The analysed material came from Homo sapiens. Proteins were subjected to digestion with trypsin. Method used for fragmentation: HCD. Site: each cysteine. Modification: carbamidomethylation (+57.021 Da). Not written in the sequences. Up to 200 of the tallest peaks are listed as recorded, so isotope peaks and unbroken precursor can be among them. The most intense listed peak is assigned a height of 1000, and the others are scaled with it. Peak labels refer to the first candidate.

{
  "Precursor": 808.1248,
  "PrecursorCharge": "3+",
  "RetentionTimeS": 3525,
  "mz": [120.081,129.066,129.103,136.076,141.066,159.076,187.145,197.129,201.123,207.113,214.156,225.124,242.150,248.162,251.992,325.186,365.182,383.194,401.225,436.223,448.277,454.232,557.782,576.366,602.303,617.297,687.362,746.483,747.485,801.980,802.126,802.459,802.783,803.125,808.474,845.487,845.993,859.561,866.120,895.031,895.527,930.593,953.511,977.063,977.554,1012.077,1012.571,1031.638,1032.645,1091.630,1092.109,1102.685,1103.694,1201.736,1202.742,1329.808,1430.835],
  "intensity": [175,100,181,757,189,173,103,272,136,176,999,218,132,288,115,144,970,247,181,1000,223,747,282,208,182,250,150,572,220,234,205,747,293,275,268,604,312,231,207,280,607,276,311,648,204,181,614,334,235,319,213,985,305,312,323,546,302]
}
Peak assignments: 248.162 y2, 448.277 y4, 576.366 y5, 746.483 y7, 859.561 y8, 930.593 y9, 1031.638 y10, 1102.685 y11, 1201.736 y12, 1329.808 y14, 1430.835 y15, 801.980 y17(2+), 845.487 y18(2+), 895.031 y19(2+), 1012.077 y21(2+), 242.150 b2, 129.103 y1-H2O, 225.124 b2-NH3, 383.194 b4-NH3, 454.232 b5-NH3, 617.297 b6-NH3, 214.156 a2, 802.126 p-H2O(3+), 802.459 p-NH3(3+), 129.066 int GA, 141.066 int GT-H2O, 159.076 int GT, 201.123 int SL, 136.076 imm Y, 747.485 y7 isotope, 845.993 y18(2+) isotope, 1032.645 y10 isotope, 1103.694 y11 isotope, 1202.742 y12 isotope
Top hit: QLGTAYVSATTGAVATALGLKSLTK (99%)
Modifications: none
Monoisotopic mass: 2421.3479 Da
Explained intensity: 61%
Protein: Sideroflexin-3 (SFXN3, Q9BWM7)
Residues: 145-169
Species: Homo sapiens
Residues the ladder does not order: Q1-L2, G3-T4, A5-Y6, A9-T10, G12-A13, G19-L20, S22-L23, T24-K25